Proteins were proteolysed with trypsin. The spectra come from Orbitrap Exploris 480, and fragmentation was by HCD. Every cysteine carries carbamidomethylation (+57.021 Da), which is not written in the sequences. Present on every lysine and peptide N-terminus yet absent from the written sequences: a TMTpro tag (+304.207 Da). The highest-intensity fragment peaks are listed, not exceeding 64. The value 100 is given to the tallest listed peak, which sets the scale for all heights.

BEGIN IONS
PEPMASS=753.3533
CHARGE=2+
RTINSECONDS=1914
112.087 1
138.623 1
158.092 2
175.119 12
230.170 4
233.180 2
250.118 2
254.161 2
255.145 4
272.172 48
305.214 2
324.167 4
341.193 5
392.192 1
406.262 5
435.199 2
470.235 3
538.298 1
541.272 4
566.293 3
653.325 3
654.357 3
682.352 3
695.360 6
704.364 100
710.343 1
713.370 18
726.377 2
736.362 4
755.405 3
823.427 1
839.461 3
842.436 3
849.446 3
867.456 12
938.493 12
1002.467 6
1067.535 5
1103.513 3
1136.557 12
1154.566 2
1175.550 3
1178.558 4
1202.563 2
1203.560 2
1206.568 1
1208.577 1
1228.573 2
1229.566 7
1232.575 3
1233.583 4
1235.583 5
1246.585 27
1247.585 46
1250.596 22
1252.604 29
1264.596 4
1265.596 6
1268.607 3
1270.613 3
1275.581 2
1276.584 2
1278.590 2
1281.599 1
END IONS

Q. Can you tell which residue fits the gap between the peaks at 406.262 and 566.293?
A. For a gap of 160.031, the match is cysteine (C) with carbamidomethylation, with residue mass 160.031.

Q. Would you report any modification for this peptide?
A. Yes. Present: phosphorylation on S8.

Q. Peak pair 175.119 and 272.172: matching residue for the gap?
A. gap=97.053; residue=proline (P); residue mass=97.053

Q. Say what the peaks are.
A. 112.087 immonium R-NH3 | 158.092 y1-NH3 | 175.119 y1 | 254.161 y2-H2O | 255.145 y2-NH3 | 272.172 y2 | 305.214 whole tag | 341.193 y3-H3PO4 | 406.262 b1 | 470.235 y4-H3PO4 | 538.298 a2 | 541.272 y5-H3PO4 | 566.293 b2 | 653.325 b3 | 654.357 y6-H3PO4 | 704.364 parent-H3PO4 2+ | 736.362 b4-H2O | 755.405 y7-H3PO4 | 839.461 a5 | 842.436 y8-H3PO4 | 849.446 b5-H2O | 867.456 b5 | 938.493 b6 | 1002.467 y9-H3PO4 | 1067.535 b7 | 1136.557 b8-H3PO4

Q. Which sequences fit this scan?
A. TCSTLAES[Phospho]PR - 99%

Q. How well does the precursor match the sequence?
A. Against the calculated m/z of 753.3532, the error is +0.2 ppm.

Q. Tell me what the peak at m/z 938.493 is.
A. The ion b6 gives the peak at m/z 938.493; it corresponds to the first 6 residues (TCSTLA), charge 1+.

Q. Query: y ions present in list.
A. y1 and y2.

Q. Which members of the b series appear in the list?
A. b1, b2, b3, b5, b6 and b7.